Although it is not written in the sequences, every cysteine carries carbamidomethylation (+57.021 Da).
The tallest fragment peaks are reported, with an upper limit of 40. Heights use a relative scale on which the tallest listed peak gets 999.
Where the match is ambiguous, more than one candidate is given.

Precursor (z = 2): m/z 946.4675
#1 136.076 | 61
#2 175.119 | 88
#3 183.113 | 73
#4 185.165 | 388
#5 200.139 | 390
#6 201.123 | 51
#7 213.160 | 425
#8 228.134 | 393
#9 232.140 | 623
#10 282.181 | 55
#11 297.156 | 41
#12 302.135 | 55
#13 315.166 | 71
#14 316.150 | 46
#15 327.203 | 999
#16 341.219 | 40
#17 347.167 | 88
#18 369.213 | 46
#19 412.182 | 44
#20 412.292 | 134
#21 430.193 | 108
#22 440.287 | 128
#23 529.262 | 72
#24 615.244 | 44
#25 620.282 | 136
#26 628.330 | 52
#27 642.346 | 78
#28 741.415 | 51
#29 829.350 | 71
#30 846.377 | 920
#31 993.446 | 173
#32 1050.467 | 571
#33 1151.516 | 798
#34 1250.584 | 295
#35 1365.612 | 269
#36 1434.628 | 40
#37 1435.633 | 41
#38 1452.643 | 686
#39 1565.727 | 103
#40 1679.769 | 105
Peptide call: VINISDVTGFPECLDGR
Assignment confidence: secure, 99%
Formula: C81H130N22O28S
Intensity explained: 96%
Backbone bonds with an ion: 13 of 16
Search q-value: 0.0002
Protein: Bifunctional purine biosynthesis protein PurH (purH, A3DEU9)
Position in protein: 46-62
Species: Acetivibrio thermocellus
Observed mass: 1890.920 Da
Order not fixed by the main ion series: V1-I2, P11-E12, C13-L14
Fragment ions:
175.12: y(1)
183.11: internal-IS-H2O
185.17: a(2)
200.14: internal-IN-CO
201.12: internal-IS
213.16: b(2)
228.13: internal-IN
232.14: y(2)
297.16: internal-NIS-H2O
302.14: internal-SDV
315.17: internal-NIS
316.15: internal-ISD
327.20: b(3)
341.22: internal-INI
347.17: y(3)
412.29: a(4)
430.19: internal-NISD
440.29: b(4)
615.24: internal-PECLD
620.28: y(5)
642.35: b(6)
741.42: b(7)
829.35: y(7)-NH3
846.38: y(7)
993.45: y(8)
1050.47: y(9)
1151.52: y(10)
1250.58: y(11)
1365.61: y(12)
1434.63: y(13)-H2O
1435.63: y(13)-H2O iso1
1452.64: y(13)
1565.73: y(14)
1679.77: y(15)

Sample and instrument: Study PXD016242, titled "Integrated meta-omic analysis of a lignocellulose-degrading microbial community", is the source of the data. Sample details: organism: SEM1b microbial consortium (Ruminiclostridium thermocellum, Coprothermobacter proteolyticus, Methanothermobacter thermautotrophicus and others); material: cells from culture; medium: spruce cellulose medium; time: 23 h. Peptides were produced with trypsin as the protease. Spectra were recorded on Q Exactive using HCD fragmentation.